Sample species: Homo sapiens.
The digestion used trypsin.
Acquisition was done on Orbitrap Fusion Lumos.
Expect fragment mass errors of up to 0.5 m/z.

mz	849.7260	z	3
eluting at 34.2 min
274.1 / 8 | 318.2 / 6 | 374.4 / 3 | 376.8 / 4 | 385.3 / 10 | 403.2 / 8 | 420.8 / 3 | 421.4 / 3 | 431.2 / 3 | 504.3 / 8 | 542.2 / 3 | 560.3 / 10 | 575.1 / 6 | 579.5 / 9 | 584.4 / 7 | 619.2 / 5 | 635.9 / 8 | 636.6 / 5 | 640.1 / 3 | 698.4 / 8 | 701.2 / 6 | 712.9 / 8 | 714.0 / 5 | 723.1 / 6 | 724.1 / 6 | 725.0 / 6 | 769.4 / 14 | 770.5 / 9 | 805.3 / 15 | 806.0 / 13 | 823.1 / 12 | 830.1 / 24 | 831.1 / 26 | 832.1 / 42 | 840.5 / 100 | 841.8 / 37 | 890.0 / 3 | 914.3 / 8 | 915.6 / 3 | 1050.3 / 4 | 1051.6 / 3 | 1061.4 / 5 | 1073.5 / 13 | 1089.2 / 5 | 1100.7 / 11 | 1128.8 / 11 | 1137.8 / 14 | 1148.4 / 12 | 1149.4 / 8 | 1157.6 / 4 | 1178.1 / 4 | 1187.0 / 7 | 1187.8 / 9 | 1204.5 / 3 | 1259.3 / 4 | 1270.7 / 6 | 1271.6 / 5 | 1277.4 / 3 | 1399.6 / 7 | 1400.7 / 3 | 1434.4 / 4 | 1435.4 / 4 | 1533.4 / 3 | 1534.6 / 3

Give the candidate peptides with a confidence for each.
[+229.1629]-GSPLNAAPYGIESM[+15.9949]S[+79.9663]QDTEVR
P(correct): 95%

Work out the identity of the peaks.
y2: 274.1
y3: 403.2
y4: 504.3
y5: 619.2
y7: 914.3
y8: 1061.4
y9: 1148.4
y10: 1277.4
y13^2+: 806.0
y15^2+: 890.0
b4: 584.4
b5: 698.4
b6: 769.4
b7: 840.5
b9: 1100.7
b10: 1157.6
b10^2+: 579.5
b11: 1270.7
b11^2+: 635.9
b12: 1399.6
b18^2+: 1073.5
b20^2+: 1187.0
y9-H3PO4: 1050.3
b20-H2O^2+: 1178.1
y3-H2O or b6^2+: 385.3
b19^2+ or b20-H3PO4^2+: 1137.8
b6 isotope: 770.5
y9 isotope: 1149.4
b11 isotope: 1271.6
b12 isotope: 1400.7

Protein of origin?
Tyrosine-protein phosphatase non-receptor type 1 (PTPN1, P18031), residues 351 to 371.

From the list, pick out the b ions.
b4, b5, b6, b7, b9, b10, b11, b12, b18 and b20.

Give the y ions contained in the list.
y2, y3, y4, y5, y7, y8, y9, y10, y13 and y15.